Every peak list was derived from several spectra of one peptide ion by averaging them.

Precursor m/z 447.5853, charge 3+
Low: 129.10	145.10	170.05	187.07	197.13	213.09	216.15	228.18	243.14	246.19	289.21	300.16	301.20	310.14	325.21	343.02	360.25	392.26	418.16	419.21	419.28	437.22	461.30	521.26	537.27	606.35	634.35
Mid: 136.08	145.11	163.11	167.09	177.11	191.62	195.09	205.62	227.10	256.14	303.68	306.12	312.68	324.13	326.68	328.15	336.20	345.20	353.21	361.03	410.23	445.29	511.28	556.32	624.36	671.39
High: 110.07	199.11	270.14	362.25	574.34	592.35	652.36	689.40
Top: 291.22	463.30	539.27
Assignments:
- 291.22: y1+ +K(+144.10)
- 362.25: y2+ +A
- 463.30: y3+ +T
- 592.35: y4+ +E
- 689.40: y5+ +P
- 345.20: y5++
- 216.15: b1+ +(+144.10)-A
- 353.21: b2+ +H
- 177.11: b2++
- 410.23: b3+ +G
- 205.62: b3++
- 539.27: b4+ +E
- 270.14: b4++
- 652.36: b5+ +L
- 326.68: b5++
- 445.29: y3-H2O+
- 574.34: y4-H2O+
- 671.39: y5-H2O+
- 336.20: y5-H2O++
- 521.26: b4-H2O+
- 634.35: b5-H2O+
- 325.21: a2+
- 511.28: a4+
- 624.36: a5+
- 167.09: internal-HG-CO
- 187.07: internal-GE
- 195.09: internal-HG
- 199.11: internal-PE-CO
- 227.10: internal-PE
- 243.14: internal-EL
- 300.16: internal-GEL
- 306.12: internal-HGE-H2O
- 310.14: internal-PET-H2O
- 324.13: internal-HGE
- 328.15: internal-PET
- 437.22: internal-HGEL
- 110.07: H immonium
- 145.11: whole tag
Candidate sequences: {"(+144.10)-AHGELPETAK(+144.10)": "almost certain, 99%"}
Monoisotopic mass: 1339.7339 Da
Intensity explained: 85%
Bonds covered: 9 of 9
Order not fixed by the main ion series: none

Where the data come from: This one is from Plasmodium falciparum. Fragmentation method: HCD.